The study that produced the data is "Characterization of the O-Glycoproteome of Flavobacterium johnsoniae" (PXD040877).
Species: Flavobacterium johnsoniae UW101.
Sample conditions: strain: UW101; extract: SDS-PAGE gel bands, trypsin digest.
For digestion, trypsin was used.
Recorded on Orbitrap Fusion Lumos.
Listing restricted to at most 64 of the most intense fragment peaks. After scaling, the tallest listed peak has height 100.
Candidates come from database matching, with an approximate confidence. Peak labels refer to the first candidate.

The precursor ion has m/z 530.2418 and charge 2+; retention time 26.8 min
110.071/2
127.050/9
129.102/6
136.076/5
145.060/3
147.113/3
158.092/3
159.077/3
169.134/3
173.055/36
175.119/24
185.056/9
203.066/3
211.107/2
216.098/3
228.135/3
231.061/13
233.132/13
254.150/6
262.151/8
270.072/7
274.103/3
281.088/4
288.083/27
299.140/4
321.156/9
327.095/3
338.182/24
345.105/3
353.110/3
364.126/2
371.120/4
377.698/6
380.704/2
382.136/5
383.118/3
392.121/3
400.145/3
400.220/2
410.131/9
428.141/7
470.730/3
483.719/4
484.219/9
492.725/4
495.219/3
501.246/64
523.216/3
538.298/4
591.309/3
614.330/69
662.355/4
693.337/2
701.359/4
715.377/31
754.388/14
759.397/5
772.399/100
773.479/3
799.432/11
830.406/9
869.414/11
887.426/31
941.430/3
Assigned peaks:
175.119 → y1 +R
338.182 → y2 +Y
501.246 → y3 +Y
614.330 → y4 +L
715.377 → y5 +T
772.399 → y6 +G
887.426 → y7 +D
173.055 → b2 +GN[Deamidated]
288.083 → b3 +D
345.105 → b4 +G
158.092 → y1-NH3
321.156 → y2-NH3
484.219 → y3-NH3
754.388 → y6-H2O
377.698 → y6-H2O++
869.414 → y7-H2O
492.725 → y8-H2O++
270.072 → b3-H2O
327.095 → b4-H2O
428.141 → b5-H2O
145.060 → a2
159.077 → int(GT)
203.066 → int(N[Deamidated]D-CO)
231.061 → int(N[Deamidated]D)
274.103 → int(DGT)
136.076 → immonium Y
Rank 1: GN[Deamidated]DGTLYYR [fairly confident, 95%]
Modified residues: deamidation on N2 | Chemical formula: C46H66N12O17 | Precursor mass error: +2.0 ppm | Matched intensity: 75% | Species: Flavobacterium johnsoniae